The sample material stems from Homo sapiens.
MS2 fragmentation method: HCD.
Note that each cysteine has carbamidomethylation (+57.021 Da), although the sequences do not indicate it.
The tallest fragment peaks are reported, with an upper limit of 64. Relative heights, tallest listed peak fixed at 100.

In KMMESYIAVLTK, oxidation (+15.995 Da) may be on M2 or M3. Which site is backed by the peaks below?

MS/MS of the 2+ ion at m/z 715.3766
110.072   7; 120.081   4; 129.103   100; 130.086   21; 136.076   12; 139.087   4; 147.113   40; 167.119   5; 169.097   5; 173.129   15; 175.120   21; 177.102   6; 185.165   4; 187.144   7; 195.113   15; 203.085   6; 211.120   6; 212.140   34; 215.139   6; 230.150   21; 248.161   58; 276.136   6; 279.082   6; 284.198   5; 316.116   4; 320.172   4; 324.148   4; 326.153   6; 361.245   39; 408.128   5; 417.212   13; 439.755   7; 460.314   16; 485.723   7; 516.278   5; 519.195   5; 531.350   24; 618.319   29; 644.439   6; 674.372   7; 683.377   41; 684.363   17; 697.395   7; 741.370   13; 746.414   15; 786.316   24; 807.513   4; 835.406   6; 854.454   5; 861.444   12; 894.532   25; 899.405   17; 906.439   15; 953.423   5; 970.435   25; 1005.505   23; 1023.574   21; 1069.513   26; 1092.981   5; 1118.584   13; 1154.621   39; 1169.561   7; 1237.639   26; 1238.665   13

Looking at b2 at 276.136 and y10 at 1154.621, the match is with M2, not with M3. M2 bears the modification, and the peptide is KM[Oxidation]MESYIAVLTK.

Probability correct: 98%
Labelled peaks:
129.103  y1-H2O
130.086  y1-NH3
136.076  imm(Y)
147.113  y1
187.144  LT-CO internal
212.140  b2-CH4SO
215.139  LT internal
230.150  y2-H2O
248.161  y2
276.136  b2
279.082  M[Oxidation]M internal
284.198  IAV internal
361.245  y3
408.128  M[Oxidation]ME internal
460.314  y4
485.723  b8(2+)
519.195  b4-NH3
531.350  y5
644.439  y6
683.377  precursor-CH4SO(2+)
786.316  b6
807.513  y7
835.406  b7-CH4SO
894.532  y8
899.405  b7
906.439  b8-CH4SO
953.423  b8-NH3
970.435  b8
1005.505  b9-CH4SO
1023.574  y9
1069.513  b9
1154.621  y10